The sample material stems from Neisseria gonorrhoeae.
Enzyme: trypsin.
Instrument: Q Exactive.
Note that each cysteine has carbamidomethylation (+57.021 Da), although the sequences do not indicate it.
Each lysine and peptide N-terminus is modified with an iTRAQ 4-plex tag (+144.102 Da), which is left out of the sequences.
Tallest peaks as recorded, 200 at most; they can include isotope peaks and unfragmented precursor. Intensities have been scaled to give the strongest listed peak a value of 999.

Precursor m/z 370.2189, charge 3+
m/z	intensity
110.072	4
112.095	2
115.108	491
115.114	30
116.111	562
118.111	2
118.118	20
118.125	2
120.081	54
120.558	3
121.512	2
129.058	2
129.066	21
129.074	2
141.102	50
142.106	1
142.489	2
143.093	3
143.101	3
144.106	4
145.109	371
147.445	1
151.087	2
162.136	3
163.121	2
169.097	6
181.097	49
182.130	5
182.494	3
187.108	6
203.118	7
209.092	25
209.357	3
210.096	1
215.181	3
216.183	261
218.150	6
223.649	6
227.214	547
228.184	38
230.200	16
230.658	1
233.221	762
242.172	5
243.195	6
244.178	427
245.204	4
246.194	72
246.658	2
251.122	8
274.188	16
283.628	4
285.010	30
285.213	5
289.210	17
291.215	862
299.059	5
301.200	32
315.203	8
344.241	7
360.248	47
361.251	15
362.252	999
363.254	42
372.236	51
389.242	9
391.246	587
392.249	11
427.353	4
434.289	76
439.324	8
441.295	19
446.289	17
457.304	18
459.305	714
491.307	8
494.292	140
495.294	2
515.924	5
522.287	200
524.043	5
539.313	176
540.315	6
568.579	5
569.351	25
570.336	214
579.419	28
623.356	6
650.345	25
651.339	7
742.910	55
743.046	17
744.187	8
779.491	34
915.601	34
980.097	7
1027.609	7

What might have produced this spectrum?
  VFMQPAK 99%

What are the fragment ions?
tag reporter	115.108
tag reporter	115.114
tag reporter	116.111
immonium F	120.081
internal PA-CO	141.102
internal PA-CO isotope	142.106
intact tag	145.109
internal PA	169.097
a1+	216.183
b1+	244.178
y1-NH3+	274.188
y1+	291.215
y2-H2O+	344.241
y2+	362.252
y2+ isotope	363.254
b2+	391.246
b2+ isotope	392.249
y3-H2O+	441.295
y3+	459.305
a3+	494.292
a3+ isotope	495.294
b3+	522.287
y4-H2O+	569.351
y4-NH3+	570.336
b4+	650.345

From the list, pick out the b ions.
b1, b2, b3 and b4.

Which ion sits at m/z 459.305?
Peak m/z 459.305 -> y3+: the last 3 residues (PAK), charge 1+.

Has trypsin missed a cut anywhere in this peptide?
It has none.

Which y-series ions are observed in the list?
y1, y2 and y3.